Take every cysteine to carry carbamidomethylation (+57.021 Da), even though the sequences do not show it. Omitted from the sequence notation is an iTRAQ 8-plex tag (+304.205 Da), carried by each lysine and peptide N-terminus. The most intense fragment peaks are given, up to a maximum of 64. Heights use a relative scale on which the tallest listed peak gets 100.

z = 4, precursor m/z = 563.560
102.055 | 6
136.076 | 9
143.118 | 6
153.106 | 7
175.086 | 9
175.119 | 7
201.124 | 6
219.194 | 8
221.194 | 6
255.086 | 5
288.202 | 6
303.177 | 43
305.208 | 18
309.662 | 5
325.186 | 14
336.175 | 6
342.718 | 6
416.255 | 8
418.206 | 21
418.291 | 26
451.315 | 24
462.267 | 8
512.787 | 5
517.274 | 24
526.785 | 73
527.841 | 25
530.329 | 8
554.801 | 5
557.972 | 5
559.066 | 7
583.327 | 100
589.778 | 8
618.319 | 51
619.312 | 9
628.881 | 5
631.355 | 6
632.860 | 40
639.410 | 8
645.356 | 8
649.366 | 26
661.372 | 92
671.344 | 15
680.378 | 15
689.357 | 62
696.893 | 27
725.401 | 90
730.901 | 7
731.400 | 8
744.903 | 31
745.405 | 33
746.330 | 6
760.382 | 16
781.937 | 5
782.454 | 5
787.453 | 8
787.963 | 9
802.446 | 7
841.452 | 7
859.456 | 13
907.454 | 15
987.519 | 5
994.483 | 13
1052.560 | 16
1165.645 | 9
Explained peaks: y_1+ 175.119 | y_2+ 303.177 | y_3+ 418.206 | y_4+ 517.274 | y_5+ 618.319 | y_5++ 309.662 | y_6+ 689.357 | y_7+ 802.446 | y_8+ 859.456 | y_10+ 987.519 | b_5++ 462.267 | b_6+ 1052.560 | b_6++ 526.785 | b_7+ 1165.645 | b_7++ 583.327 | b_8++ 632.860 | b_9++ 661.372 | b_10++ 696.893 | b_11++ 725.401 | b_12++ 781.937 | y_6-H2O+ 671.344 | y_6-H2O++ 336.175 | y_8-H2O+ 841.452 | parent-H2O++++ 559.066 | int(TV) 201.124 | E immonium 102.055 | Y immonium 136.076
Putative IDs:
1. RDYAIELVGAGLATVDQR (confidence 0.99)
Modified residues: only the fixed ones
Intensity explained: 64%
Bonds covered: 13 of 17
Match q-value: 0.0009
Order not fixed by the main ion series: R1-I5

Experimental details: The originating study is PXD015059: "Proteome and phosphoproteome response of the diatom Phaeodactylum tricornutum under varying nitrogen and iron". Sample from Phaeodactylum tricornutum. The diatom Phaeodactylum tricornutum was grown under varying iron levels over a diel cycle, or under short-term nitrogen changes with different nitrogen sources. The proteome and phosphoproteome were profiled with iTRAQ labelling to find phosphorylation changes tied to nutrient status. Sample details: material: cells. The enzyme used for digestion was trypsin. Acquisition was done on LTQ Orbitrap Velos.